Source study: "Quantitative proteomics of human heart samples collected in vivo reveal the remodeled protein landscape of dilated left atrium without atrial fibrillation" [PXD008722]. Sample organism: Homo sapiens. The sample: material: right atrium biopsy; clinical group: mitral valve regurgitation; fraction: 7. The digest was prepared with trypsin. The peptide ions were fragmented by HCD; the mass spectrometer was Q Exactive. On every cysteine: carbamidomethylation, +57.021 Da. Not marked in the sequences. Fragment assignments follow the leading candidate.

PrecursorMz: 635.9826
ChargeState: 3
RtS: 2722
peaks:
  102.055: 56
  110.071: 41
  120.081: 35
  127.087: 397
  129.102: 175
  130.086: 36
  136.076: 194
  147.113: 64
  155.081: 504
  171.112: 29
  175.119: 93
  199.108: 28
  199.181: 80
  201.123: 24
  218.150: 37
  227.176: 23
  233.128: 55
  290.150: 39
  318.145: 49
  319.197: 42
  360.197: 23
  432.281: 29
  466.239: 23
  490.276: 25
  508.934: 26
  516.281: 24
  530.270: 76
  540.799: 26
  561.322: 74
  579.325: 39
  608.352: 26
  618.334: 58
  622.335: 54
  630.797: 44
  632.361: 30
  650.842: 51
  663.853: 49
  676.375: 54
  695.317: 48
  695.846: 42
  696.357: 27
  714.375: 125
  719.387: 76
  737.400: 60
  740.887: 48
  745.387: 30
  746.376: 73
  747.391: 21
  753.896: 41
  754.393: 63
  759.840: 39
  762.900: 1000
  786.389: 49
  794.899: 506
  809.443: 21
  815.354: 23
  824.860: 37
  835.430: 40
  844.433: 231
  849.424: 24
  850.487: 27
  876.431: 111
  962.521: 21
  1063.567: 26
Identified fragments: 175.119: y1; 579.325: y4; 676.375: y5; 490.276: y7++; 540.799: y8++; 622.335: y9++; 695.846: y10++; 746.376: y11++; 794.899: y12++; 530.270: y12+++; 876.431: y13++; 155.081: b2; 318.145: b3; 962.521: y7-NH3; 1063.567: y8-NH3; 663.853: y10-CH4SO++; 714.375: y11-CH4SO++; 762.900: y12-CH4SO++; 786.389: y12-NH3++; 844.433: y13-CH4SO++; 127.087: a2; 290.150: a3; 171.112: int PT-CO; 199.108: int PT; 120.081: imm. F; 136.076: imm. Y
Candidate: GPYPTM[Oxidation]YTFRPW[Trp->Kynurenin]TIR (0.85); or other (0.15)
PTMs: oxidation on M6 and oxidation to kynurenine on W12 | Theoretical neutral mass: 1904.9243 Da | Mass error: +0.9 ppm | Backbone bonds with an ion: 10 of 14 | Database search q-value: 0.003 | From protein: Methylmalonyl-CoA mutase, mitochondrial (MMUT, P22033) | Residues: 94-108 | Organism: Homo sapiens | Observed mass: 1904.926 Da | Order not shown by the fragments: G1-P2, F9-R10, W12-I14